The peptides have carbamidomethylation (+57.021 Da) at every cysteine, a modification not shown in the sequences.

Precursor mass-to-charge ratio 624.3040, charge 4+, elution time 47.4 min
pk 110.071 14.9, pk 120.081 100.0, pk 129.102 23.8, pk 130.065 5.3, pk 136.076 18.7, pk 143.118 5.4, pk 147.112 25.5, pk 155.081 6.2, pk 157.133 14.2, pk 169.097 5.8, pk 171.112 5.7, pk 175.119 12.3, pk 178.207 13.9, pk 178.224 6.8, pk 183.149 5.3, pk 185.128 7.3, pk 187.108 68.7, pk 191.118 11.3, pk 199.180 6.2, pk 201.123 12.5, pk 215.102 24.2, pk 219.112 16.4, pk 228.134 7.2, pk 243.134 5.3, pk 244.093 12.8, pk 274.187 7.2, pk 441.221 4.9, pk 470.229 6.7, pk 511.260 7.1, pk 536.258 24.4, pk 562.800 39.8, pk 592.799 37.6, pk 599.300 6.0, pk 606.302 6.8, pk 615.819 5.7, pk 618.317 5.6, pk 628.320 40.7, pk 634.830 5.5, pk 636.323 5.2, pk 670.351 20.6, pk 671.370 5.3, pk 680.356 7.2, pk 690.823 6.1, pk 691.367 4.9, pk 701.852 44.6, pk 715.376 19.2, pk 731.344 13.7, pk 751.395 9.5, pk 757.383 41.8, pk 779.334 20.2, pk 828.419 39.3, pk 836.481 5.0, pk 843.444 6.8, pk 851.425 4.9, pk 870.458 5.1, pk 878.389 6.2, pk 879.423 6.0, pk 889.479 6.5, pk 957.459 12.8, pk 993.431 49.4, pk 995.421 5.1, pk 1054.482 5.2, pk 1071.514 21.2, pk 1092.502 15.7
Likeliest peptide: DVDKWSFDVFALNEASGEHSLK
Reliability: 99%
Lower-ranked matches: none in contention
Calculated monoisotopic mass: 2493.1812 Da
Matched intensity: 71%
Bonds covered: 13 of 21
Peak identities:
imm. H	110.071
imm. F	120.081
y1-18	129.102
y1	147.112
int(AL-28)	157.133
int(AL)	185.128
a2	187.108
int(FA-28)	191.118
int(SL)	201.123
b2	215.102
int(FA)	219.112
int(LN)	228.134
int(NE)	244.093
y9-18^2+	470.229
y10^2+	536.258
y11^2+	592.799
y12^2+	628.320
y6	670.351
y13^2+	701.852
b6	731.344
y14^2+	751.395
y7	757.383
y8	828.419
b7	878.389
y9	957.459
b8	993.431
y10-17	1054.482
y10	1071.514
b9	1092.502

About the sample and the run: The sample: run type: standard; material: synthetic tryptic peptide pool. How were the spectra acquired? On Orbitrap Fusion ETD, using HCD. Source: synthetic peptides.